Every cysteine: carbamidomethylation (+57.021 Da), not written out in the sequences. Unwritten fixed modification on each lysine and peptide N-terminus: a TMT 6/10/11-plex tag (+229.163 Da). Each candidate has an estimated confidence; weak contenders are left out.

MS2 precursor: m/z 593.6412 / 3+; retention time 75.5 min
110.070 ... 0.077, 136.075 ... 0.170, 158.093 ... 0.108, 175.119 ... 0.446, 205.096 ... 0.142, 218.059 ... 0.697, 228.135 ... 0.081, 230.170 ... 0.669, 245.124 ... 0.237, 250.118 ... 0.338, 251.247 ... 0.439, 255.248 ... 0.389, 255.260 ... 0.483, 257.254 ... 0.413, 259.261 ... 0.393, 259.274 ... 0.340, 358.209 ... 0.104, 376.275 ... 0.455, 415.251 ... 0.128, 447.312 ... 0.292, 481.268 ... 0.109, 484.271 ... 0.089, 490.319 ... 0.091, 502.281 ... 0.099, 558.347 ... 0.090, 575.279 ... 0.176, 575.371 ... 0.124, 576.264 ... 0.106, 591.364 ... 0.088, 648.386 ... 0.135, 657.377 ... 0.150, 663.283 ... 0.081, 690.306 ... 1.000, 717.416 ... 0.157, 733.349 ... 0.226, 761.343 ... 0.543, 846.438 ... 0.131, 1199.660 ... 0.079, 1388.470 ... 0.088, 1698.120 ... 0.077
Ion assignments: intact tag at 230.170, y1 at 376.275, b2 at 415.251, y2 at 447.312, y3-17 at 558.347, b3 at 575.279, y3 at 575.371, b4 at 690.306, a5 at 733.349, b5 at 761.343
Call: ANCDAINTDQAK
Confidence in the match: 99%
Molecular formula: C67[13C]8H125N19[15N]2O26S; Intensity explained: 37%; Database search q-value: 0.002; Precursor neutral mass: 1777.902 Da; Residues whose order the peaks leave open: A1-N2, I6-D9

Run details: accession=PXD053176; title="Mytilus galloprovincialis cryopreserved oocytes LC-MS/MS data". The sample under study is from Mytilus galloprovincialis. Digest: trypsin. Instrument for these spectra: LTQ Orbitrap Elite.